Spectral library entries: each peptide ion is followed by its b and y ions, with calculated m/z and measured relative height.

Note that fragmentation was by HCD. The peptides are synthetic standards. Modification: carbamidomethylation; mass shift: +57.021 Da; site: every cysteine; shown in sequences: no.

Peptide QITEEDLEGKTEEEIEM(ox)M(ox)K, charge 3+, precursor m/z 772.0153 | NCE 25
BEGIN PEAKS
* 147.113  3 [y1]
* 242.150  18 [b2]
* 570.226  15 [y4]
* 678.805  24 [y11++]
* 683.310  9 [y5]
* 743.326  21 [y12++]
* 799.868  15 [y13++]
* 812.353  9 [y6]
* 857.382  32 [y14++]
* 921.903  32 [y15++]
* 941.395  12 [y7]
* 986.424  29 [y16++]
* 1036.948  100 [y17++]
* 1070.438  6 [y8]
END PEAKS

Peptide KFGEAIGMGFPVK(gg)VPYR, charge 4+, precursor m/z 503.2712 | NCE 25
BEGIN PEAKS
* 175.119  3 [y1]
* 218.121  9 [y3++]
* 267.655  2 [y4++]
* 323.682  2 [b6++]
* 338.182  3 [y2]
* 352.192  2 [b7++]
* 388.724  5 [y5++]
* 435.235  68 [y3]
* 438.259  1 [y6++]
* 446.223  2 [b9++]
* 462.235  5 [b4]
* 486.785  100 [y7++]
* 493.271  2 [y12+++]
* 519.758  2 [b10++]
* 533.272  83 [b5]
* 560.319  12 [y8++]
* 568.284  2 [b11++]
* 588.830  13 [y9++]
* 617.818  2 [b12++]
* 646.356  19 [b6]
* 654.350  9 [y10++]
* 682.861  29 [y11++]
* 703.377  23 [b7]
* 738.887  5 [b13++]
* 739.403  7 [y12++]
* 776.441  12 [y5]
* 834.418  3 [b8]
* 875.510  4 [y6]
* 891.439  11 [b9]
* 972.562  42 [y7]
* 1038.508  9 [b10]
* 1176.652  2 [y9]
* 1234.629  1 [b12]
END PEAKS

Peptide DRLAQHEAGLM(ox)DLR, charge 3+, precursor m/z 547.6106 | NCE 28
BEGIN PEAKS
* 175.119  5 [y1]
* 272.135  2 [b2]
* 288.203  97 [y2]
* 361.191  52 [b6++]
* 403.230  4 [y3]
* 425.712  100 [b7++]
* 456.257  8 [b4]
* 461.230  47 [b8++]
* 489.741  27 [b9++]
* 529.258  12 [y9++]
* 546.283  14 [b10++]
* 550.265  10 [y4]
* 584.315  54 [b5]
* 619.801  10 [b11++]
* 628.806  2 [y11++]
* 663.349  5 [y5]
* 677.314  82 [b12++]
* 685.348  4 [y12++]
* 720.371  31 [y6]
* 721.374  22 [b6]
* 791.408  51 [y7]
* 850.417  5 [b7]
* 920.451  21 [y8]
* 921.454  7 [b8]
* 978.475  2 [b9]
END PEAKS

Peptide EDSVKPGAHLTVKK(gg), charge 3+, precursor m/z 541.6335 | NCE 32
BEGIN PEAKS
* 245.077  25 [b2]
* 261.156  42 [y1]
* 332.109  14 [b3]
* 389.251  44 [y2]
* 420.259  16 [y6++]
* 455.777  6 [y7++]
* 461.225  19 [b9++]
* 484.288  8 [y8++]
* 488.319  17 [y3]
* 517.767  6 [b10++]
* 532.814  100 [y9++]
* 589.367  73 [y4]
* 596.862  57 [y10++]
* 646.396  8 [y11++]
* 681.872  9 [b13++]
* 689.912  25 [y12++]
* 702.451  52 [y5]
* 784.384  17 [b8]
* 839.510  6 [y6]
* 1064.621  23 [y9]
END PEAKS

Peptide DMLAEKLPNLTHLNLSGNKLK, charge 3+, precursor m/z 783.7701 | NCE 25
BEGIN PEAKS
* 147.113  11 [y1]
* 247.075  44 [b2]
* 260.197  22 [y2]
* 360.159  33 [b3]
* 431.196  22 [b4]
* 560.238  22 [b5]
* 562.333  33 [y10++]
* 646.388  11 [y6]
* 682.356  33 [b12++]
* 738.898  22 [b13++]
* 759.472  11 [y7]
* 774.946  100 [y14++]
* 795.919  22 [b14++]
* 801.417  33 [b7]
* 831.489  56 [y15++]
* 873.515  33 [y8]
* 895.536  44 [y16++]
* 960.057  44 [y17++]
* 981.509  11 [b18++]
* 986.599  22 [y9]
* 995.576  56 [y18++]
* 1045.557  11 [b19++]
* 1102.099  11 [b20++]
END PEAKS

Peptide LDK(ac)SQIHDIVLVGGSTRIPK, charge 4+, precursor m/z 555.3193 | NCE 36
BEGIN PEAKS
* 147.113  11 [y1]
* 229.118  11 [b2]
* 244.166  21 [y2]
* 379.730  7 [y7++]
* 399.224  8 [b3]
* 408.240  7 [y8++]
* 432.732  3 [b7++]
* 457.775  6 [y9++]
* 490.246  27 [b8++]
* 546.788  12 [b9++]
* 578.340  3 [y16+++]
* 596.322  6 [b10++]
* 614.398  5 [y5]
* 701.430  4 [y6]
* 746.436  3 [y14++]
* 758.452  16 [y7]
* 815.473  100 [y8]
* 910.523  3 [y17++]
* 914.542  35 [y9]
* 979.484  19 [b8]
* 1092.568  3 [b9]
* 1191.637  11 [b10]
* 1239.778  3 [y12]
END PEAKS

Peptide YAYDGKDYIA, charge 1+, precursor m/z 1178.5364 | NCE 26
BEGIN PEAKS
* 235.108  11 [b2]
* 513.198  15 [b4]
* 609.324  8 [y5]
* 666.346  23 [y6]
* 698.314  24 [b6]
* 781.373  10 [y7]
* 813.341  68 [b7]
* 944.436  13 [y8]
* 976.405  87 [b8]
* 1089.489  100 [b9]
END PEAKS

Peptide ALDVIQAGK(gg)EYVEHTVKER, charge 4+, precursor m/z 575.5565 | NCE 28
BEGIN PEAKS
* 175.119  5 [y1]
* 185.128  42 [b2]
* 300.155  25 [b3]
* 304.162  2 [y2]
* 385.219  5 [y6++]
* 399.224  8 [b4]
* 432.257  3 [y3]
* 449.741  2 [y7++]
* 499.275  5 [y8++]
* 511.267  4 [y11+++]
* 512.308  2 [b5]
* 530.274  8 [y12+++]
* 531.325  2 [y4]
* 553.953  7 [y13+++]
* 580.807  10 [y9++]
* 596.639  20 [y14+++]
* 623.323  4 [b16+++]
* 634.334  70 [y15+++]
* 645.328  14 [y10++]
* 667.357  22 [y16+++]
* 701.372  3 [b12++]
* 705.699  100 [y17+++]
* 743.394  11 [y18+++]
* 766.397  8 [y11++]
* 769.432  5 [y6]
* 794.908  50 [y12++]
* 830.426  74 [y13++]
* 894.455  46 [y14++]
* 898.474  3 [y7]
* 934.481  2 [b16++]
* 950.997  16 [y15++]
* 1160.606  1 [y9]
END PEAKS

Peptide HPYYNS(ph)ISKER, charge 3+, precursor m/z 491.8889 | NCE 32
BEGIN PEAKS
* 175.119  20 [y1]
* 216.632  2 [y3++]
* 235.119  27 [b2]
* 260.148  9 [y4++]
* 304.162  12 [y2]
* 316.690  4 [y5++]
* 398.182  9 [b3]
* 432.257  14 [y3]
* 519.289  100 [y4]
* 538.742  2 [y8++]
* 561.246  9 [b4]
* 632.373  8 [y5]
* 668.800  4 [y10++]
* 675.289  10 [b5]
END PEAKS

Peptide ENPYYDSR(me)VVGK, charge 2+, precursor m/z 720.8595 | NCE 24
BEGIN PEAKS
* 204.134  8 [y2]
* 244.093  6 [b2]
* 303.203  3 [y3]
* 569.762  3 [b9++]
* 599.317  100 [y10++]
* 656.338  14 [y11++]
* 659.420  7 [y6]
* 774.447  8 [y7]
* 937.510  11 [y8]
* 1100.573  2 [y9]
* 1138.516  2 [b9]
* 1197.626  15 [y10]
* 1237.585  10 [b10]
END PEAKS

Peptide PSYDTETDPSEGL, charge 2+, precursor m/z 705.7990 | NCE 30
BEGIN PEAKS
* 132.102  38 [y1]
* 185.092  14 [b2]
* 189.123  67 [y2]
* 318.166  9 [y3]
* 348.155  15 [b3]
* 405.198  23 [y4]
* 463.182  39 [b4]
* 502.251  83 [y5]
* 564.230  23 [b5]
* 617.278  43 [y6]
* 693.273  18 [b6]
* 718.325  100 [y7]
* 794.320  15 [b7]
* 847.368  65 [y8]
* 909.347  100 [b8]
* 948.416  32 [y9]
* 1093.432  11 [b10]
* 1222.475  12 [b11]
* 1279.496  9 [b12]
END PEAKS